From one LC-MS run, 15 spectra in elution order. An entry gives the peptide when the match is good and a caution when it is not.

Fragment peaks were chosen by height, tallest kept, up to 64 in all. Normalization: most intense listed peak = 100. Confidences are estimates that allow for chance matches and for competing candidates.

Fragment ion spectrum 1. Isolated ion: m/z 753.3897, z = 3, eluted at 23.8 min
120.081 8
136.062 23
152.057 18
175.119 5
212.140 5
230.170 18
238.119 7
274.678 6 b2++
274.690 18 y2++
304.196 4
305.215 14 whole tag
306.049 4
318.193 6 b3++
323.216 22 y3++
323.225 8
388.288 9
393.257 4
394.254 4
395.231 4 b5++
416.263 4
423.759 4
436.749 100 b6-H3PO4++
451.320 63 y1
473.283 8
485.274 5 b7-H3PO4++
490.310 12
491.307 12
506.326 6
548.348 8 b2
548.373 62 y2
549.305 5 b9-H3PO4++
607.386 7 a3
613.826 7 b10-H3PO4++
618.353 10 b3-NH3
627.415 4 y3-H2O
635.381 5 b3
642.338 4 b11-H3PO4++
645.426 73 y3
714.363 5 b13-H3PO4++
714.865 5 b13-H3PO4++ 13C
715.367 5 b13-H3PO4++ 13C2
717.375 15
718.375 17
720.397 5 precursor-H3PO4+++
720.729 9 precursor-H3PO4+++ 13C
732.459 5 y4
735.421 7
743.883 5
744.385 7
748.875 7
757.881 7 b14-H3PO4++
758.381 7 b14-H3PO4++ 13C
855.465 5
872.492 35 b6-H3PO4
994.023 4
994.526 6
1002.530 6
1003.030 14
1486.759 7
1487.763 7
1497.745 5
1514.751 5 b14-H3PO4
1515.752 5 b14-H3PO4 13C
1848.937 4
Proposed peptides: {"[TMTpro]-SRSPGT[Phospho]PAGEGSGSPPK[TMTpro] isolated at M+1": "90%"}

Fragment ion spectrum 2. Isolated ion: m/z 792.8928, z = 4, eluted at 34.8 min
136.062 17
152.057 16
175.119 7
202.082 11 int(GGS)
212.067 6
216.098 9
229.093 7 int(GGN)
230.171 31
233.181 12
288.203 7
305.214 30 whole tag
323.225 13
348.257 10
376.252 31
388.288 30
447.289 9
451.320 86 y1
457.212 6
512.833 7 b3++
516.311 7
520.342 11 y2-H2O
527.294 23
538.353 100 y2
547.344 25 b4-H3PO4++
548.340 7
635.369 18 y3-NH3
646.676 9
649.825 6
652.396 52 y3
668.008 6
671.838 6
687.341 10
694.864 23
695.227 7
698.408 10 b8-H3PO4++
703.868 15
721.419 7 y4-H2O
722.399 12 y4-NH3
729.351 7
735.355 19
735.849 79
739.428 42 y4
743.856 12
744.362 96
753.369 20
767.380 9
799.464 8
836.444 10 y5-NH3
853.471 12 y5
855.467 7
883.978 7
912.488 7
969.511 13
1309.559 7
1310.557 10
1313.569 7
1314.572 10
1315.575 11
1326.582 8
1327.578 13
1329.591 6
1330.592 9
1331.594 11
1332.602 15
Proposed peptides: {"[TMTpro]-RK[TMTpro]MS[Phospho]GGSTM[Oxidation]SSGGGNTNNSNSK[TMTpro] isolated at M+1": "65%", "[TMTpro]-RK[TMTpro]MSGGS[Phospho]TM[Oxidation]SSGGGNTNNSNSK[TMTpro] isolated at M+1": "10%", "[TMTpro]-RK[TMTpro]MSGGST[Phospho]M[Oxidation]SSGGGNTNNSNSK[TMTpro] isolated at M+1": "5%"}

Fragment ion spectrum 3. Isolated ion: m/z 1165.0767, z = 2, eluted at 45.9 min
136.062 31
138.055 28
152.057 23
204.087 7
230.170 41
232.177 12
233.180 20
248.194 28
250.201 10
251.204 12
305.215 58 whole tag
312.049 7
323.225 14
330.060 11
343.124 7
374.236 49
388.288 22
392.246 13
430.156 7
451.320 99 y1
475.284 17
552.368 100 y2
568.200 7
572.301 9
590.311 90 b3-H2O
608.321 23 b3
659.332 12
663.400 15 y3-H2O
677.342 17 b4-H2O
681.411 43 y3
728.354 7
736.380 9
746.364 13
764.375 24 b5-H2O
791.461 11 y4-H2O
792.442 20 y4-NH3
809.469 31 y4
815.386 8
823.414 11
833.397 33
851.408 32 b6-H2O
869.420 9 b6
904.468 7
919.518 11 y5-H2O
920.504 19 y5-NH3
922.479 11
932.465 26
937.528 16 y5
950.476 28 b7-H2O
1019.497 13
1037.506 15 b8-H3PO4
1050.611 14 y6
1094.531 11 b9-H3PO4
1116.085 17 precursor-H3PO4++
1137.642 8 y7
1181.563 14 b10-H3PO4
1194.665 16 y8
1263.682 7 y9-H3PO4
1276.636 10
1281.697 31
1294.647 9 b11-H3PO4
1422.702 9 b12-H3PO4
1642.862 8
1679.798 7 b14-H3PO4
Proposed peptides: {"[TMTpro]-TDSSSSVS[Phospho]GSLQQETK[TMTpro]": "30%", "[TMTpro]-TDSS[Phospho]SSVSGSLQQETK[TMTpro]": "25%", "[TMTpro]-TDSSS[Phospho]SVSGSLQQETK[TMTpro]": "20%", "[TMTpro]-TDSSSS[Phospho]VSGSLQQETK[TMTpro]": "20%"}

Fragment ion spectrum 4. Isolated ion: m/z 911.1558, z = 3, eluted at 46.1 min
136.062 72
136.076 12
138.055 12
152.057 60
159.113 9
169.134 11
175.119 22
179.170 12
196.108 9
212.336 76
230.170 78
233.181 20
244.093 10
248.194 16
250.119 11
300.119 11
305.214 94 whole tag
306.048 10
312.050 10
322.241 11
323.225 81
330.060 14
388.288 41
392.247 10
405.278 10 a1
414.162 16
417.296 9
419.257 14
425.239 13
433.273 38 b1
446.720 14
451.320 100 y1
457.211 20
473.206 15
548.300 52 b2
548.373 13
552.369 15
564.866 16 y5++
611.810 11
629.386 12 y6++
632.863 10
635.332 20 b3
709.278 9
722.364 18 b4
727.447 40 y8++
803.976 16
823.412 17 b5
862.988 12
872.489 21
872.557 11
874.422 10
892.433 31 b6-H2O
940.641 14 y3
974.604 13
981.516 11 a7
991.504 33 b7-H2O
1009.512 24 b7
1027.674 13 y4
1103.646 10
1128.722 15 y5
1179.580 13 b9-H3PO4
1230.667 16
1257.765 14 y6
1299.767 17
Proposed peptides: {"[TMTpro]-QDSSTSVTS[Phospho]PVETSGK[TMTpro]K[TMTpro] isolated at M+1": "55%", "[TMTpro]-QDSSTS[Phospho]VTSPVETSGK[TMTpro]K[TMTpro] isolated at M+1": "35%", "[TMTpro]-QDSSTSVT[Phospho]SPVETSGK[TMTpro]K[TMTpro] isolated at M+1": "5%"}

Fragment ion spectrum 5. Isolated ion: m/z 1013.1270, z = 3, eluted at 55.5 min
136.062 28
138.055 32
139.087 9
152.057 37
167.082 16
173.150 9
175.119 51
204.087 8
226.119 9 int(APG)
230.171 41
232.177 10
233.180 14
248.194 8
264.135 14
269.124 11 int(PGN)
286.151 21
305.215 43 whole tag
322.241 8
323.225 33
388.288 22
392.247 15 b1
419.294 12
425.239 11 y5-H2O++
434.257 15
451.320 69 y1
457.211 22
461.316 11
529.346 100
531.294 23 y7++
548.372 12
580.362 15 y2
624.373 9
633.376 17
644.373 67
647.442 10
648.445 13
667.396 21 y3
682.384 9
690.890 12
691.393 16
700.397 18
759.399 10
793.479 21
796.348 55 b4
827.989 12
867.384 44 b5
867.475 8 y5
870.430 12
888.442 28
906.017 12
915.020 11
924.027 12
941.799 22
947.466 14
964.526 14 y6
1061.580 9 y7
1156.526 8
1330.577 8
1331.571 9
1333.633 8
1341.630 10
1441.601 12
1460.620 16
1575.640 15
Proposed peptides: {"[TMTpro]-SEC[Carbamidomethyl]DAPGNSNSSVSIS[Phospho]PPAESEK[TMTpro]": "45%", "[TMTpro]-SEC[Carbamidomethyl]DAPGNS[Phospho]NSSVSISPPAESEK[TMTpro]": "15%", "[TMTpro]-SEC[Carbamidomethyl]DAPGNSNSSVS[Phospho]ISPPAESEK[TMTpro]": "10%", "[TMTpro]-SEC[Carbamidomethyl]DAPGNSNS[Phospho]SVSISPPAESEK[TMTpro]": "5%"}

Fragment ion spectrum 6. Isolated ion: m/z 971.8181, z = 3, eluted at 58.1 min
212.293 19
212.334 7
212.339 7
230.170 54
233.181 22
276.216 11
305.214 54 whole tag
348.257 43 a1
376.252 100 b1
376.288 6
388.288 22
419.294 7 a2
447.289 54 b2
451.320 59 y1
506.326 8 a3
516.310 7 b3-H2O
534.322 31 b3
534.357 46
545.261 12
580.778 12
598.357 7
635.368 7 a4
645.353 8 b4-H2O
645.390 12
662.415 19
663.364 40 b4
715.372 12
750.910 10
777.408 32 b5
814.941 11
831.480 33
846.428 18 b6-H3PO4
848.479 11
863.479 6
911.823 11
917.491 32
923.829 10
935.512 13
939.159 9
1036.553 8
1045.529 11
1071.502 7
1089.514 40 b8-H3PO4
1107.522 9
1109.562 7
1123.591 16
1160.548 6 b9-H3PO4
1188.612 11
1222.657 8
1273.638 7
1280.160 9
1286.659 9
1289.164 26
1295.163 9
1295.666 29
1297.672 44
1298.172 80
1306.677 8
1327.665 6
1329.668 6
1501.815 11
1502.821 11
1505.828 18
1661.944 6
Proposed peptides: {"[TMTpro]-AASENS[Phospho]QDAFRVVSTSGEQLK[TMTpro] isolated at M+1": "65%"}

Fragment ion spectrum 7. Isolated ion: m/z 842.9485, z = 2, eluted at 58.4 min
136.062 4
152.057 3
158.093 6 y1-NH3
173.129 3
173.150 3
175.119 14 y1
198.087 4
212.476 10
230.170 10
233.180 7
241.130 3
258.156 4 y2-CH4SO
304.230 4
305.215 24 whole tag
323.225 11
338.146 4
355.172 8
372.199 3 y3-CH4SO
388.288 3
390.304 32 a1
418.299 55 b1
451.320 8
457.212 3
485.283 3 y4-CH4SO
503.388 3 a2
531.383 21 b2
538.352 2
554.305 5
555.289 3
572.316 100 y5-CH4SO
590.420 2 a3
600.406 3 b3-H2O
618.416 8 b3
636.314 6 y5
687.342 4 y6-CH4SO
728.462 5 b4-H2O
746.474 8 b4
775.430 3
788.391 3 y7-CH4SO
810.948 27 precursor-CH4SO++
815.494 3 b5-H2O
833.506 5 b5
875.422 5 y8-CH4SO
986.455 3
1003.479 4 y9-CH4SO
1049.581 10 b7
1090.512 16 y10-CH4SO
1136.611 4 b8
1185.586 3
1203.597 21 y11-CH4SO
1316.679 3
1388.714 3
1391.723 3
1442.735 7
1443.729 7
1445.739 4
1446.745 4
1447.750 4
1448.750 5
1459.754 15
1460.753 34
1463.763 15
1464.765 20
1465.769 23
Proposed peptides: {"[TMTpro]-ILSQSTDSLNM[Oxidation]R": "99%"}

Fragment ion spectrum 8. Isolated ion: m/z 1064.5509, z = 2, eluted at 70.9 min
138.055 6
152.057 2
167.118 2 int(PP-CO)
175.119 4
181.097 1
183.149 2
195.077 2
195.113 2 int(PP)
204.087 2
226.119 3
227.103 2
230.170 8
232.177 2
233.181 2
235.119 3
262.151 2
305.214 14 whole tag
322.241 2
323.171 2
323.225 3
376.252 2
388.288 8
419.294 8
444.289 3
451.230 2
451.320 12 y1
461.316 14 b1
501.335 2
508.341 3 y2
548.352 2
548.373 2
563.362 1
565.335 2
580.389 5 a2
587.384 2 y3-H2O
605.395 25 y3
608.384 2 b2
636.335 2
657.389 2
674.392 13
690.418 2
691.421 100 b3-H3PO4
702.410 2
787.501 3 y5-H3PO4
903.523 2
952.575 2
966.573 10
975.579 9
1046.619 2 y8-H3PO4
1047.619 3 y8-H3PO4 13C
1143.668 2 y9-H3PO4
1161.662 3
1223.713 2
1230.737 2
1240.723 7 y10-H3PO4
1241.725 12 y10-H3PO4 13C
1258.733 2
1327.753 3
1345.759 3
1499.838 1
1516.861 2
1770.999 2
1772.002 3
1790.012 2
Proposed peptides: {"[TMTpro]-RFT[Phospho]PPSTALS[Phospho]PGK[TMTpro] isolated at M+1": "65%"}

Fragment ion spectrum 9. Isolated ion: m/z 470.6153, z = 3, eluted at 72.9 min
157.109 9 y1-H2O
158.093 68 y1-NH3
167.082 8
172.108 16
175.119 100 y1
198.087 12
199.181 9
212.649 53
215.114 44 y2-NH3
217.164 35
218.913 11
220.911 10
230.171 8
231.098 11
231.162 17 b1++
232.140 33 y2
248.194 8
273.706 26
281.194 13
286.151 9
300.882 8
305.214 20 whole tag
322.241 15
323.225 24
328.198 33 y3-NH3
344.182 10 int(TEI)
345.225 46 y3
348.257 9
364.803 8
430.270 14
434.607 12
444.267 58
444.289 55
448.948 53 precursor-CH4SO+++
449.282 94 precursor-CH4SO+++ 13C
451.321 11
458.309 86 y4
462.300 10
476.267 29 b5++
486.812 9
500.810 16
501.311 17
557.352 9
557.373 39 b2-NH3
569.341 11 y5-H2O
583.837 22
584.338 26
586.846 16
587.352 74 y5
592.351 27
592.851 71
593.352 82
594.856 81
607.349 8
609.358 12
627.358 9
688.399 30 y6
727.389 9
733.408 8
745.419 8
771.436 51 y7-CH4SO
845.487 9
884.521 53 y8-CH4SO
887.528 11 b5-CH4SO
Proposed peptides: {"[TMTpro]-RLM[Oxidation]TEILGR isolated at M+1": "99%"}

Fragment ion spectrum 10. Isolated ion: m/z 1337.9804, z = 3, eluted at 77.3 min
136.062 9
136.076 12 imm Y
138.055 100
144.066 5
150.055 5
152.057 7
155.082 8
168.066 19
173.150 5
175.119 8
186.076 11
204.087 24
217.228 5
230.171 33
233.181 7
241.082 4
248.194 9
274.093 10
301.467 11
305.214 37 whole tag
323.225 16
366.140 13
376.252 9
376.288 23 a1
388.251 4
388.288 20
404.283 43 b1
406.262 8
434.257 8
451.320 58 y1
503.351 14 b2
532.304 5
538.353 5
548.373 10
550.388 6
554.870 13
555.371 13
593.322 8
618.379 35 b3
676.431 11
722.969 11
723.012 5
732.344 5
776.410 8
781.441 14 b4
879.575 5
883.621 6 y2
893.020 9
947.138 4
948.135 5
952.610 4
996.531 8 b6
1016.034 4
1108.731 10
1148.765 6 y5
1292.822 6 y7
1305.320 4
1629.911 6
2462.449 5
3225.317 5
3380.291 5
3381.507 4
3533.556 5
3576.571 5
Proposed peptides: {"[TMTpro]-VVDYSQFQES[Phospho]DDADEDYGRDSGPPAK[TMTpro]K[TMTpro] isolated at M+1": "45%", "[TMTpro]-VVDYSQFQESDDADEDY[Phospho]GRDSGPPAK[TMTpro]K[TMTpro] isolated at M+1": "35%", "[TMTpro]-VVDYS[Phospho]QFQESDDADEDYGRDSGPPAK[TMTpro]K[TMTpro] isolated at M+1": "10%"}

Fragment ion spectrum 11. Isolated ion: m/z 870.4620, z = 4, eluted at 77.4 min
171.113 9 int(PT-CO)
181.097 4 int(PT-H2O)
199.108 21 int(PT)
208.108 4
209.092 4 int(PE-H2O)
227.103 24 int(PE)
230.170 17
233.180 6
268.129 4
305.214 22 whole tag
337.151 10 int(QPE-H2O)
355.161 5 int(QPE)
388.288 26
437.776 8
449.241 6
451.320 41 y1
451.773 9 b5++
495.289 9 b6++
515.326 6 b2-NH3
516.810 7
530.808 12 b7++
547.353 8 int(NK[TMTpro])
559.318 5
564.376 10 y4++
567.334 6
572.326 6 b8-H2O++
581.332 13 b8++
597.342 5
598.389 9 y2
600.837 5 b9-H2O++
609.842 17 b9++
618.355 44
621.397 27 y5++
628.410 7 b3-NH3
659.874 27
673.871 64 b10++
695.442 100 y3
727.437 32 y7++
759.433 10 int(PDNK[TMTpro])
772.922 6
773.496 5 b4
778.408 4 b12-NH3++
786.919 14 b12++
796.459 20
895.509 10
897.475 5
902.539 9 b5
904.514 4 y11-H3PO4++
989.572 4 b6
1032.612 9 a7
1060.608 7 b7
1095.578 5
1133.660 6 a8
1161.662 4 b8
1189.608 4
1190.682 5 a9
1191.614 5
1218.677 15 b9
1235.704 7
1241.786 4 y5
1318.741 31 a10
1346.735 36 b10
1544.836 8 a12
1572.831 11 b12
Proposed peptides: {"[TMTpro]-RALQESATGQPEPTSS[Phospho]PDNK[TMTpro]PFK[TMTpro] isolated at M+1": "70%", "[TMTpro]-RALQESATGQPEPTS[Phospho]SPDNK[TMTpro]PFK[TMTpro] isolated at M+1": "20%", "[TMTpro]-RALQESATGQPEPT[Phospho]SSPDNK[TMTpro]PFK[TMTpro] isolated at M+1": "10%"}

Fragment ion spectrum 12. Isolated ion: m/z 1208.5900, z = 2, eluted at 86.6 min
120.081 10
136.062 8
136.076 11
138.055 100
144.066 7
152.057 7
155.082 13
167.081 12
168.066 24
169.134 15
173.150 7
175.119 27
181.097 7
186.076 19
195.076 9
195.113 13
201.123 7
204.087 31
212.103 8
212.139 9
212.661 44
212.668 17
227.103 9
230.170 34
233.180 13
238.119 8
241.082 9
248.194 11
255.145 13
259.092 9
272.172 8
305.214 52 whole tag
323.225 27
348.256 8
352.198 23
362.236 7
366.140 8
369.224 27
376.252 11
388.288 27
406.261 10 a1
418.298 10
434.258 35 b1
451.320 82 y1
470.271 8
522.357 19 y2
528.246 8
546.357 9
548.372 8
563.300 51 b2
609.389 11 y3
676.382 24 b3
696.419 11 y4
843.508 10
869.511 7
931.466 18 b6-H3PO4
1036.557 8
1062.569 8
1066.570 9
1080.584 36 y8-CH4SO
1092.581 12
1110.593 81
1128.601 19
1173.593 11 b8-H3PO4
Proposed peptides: {"[TMTpro]-EELAS[Phospho]DLEEM[Oxidation]ATSSAK[TMTpro] isolated at M+1": "60%", "[TMTpro]-EELASDLEEM[Oxidation]AT[Phospho]SSAK[TMTpro] isolated at M+1": "15%"}

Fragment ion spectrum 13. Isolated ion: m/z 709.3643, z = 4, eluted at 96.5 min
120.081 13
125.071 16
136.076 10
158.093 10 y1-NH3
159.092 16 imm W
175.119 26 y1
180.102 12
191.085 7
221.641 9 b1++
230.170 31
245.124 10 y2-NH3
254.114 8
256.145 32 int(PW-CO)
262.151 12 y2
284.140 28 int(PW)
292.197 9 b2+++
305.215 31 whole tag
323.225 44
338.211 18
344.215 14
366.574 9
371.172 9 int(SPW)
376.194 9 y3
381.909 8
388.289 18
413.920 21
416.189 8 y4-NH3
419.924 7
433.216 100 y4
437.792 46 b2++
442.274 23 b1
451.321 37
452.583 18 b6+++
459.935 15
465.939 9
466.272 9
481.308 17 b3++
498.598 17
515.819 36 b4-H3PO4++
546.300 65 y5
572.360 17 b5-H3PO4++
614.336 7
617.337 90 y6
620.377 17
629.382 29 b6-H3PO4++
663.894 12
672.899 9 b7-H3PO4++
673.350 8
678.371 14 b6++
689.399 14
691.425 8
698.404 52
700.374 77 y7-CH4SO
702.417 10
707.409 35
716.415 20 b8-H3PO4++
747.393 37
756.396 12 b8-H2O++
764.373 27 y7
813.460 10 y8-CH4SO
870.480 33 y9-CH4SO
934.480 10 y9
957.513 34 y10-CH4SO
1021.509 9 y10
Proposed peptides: {"[TMTpro]-HK[TMTpro]SS[Phospho]LNSSPWSGLM[Oxidation]ALGNSR isolated at M+1": "95%", "[TMTpro]-HK[TMTpro]S[Phospho]SLNSSPWSGLM[Oxidation]ALGNSR isolated at M+1": "5%"}

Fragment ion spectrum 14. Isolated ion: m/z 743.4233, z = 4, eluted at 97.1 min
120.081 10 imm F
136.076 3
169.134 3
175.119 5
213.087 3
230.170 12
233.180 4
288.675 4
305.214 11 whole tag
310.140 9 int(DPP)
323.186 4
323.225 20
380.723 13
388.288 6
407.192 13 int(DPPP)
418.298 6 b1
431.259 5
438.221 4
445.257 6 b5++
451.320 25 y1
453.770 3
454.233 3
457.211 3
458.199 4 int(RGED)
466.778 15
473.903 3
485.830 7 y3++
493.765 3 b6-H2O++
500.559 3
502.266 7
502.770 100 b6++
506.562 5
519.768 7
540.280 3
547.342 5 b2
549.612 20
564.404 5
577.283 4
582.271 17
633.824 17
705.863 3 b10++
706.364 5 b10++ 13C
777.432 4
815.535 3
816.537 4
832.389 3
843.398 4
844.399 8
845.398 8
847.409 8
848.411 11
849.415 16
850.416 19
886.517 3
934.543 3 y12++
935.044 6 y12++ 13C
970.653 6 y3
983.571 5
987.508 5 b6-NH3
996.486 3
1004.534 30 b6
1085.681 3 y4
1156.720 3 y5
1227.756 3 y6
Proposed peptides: {"[TMTpro]-IERGEDPPPDIFAAADSK[TMTpro]K[TMTpro] isolated at M+2": "99%"}

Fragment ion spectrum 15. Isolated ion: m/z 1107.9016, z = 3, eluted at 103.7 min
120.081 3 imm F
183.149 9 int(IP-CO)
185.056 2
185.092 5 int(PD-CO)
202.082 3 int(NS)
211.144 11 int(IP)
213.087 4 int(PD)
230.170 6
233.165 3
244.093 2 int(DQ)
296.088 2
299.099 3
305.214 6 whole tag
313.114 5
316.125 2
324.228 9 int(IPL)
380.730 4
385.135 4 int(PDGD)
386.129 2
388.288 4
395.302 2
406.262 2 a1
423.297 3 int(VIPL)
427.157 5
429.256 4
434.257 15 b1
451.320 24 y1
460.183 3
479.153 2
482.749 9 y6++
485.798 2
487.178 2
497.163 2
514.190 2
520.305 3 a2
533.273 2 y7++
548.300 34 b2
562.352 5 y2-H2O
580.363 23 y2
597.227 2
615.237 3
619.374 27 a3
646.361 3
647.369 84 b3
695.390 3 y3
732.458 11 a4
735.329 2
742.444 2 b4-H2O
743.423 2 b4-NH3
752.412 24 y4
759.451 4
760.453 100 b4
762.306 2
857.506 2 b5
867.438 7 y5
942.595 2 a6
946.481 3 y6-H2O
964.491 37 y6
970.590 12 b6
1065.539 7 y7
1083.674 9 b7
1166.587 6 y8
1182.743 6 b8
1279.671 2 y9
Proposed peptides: {"[TMTpro]-ENVIPLLVTS[Phospho]NSDQFLTTPDGDEK[TMTpro] isolated at M+1": "40%", "[TMTpro]-ENVIPLLVTSNS[Phospho]DQFLTTPDGDEK[TMTpro] isolated at M+1": "35%", "[TMTpro]-ENVIPLLVT[Phospho]SNSDQFLTTPDGDEK[TMTpro] isolated at M+1": "20%"}

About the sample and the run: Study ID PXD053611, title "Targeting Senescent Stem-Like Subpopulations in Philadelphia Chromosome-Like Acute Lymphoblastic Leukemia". The sample was prepared from Mus musculus. Sample details: run type: fraction series; material: leukemia cells from xenograft; health: CRLF2-rearranged Ph-like B-cell acute lymphoblastic leukemia; treatment: ruxolitinib in vivo; extract: TiO2 phosphopeptide enrichment; mixed channels: ruxolitinib 0, 3, 7, 28, 56 days in two xenograft models; fraction: 18. Proteins were proteolysed with trypsin. MS instrument: Q Exactive HF | fragmentation: HCD.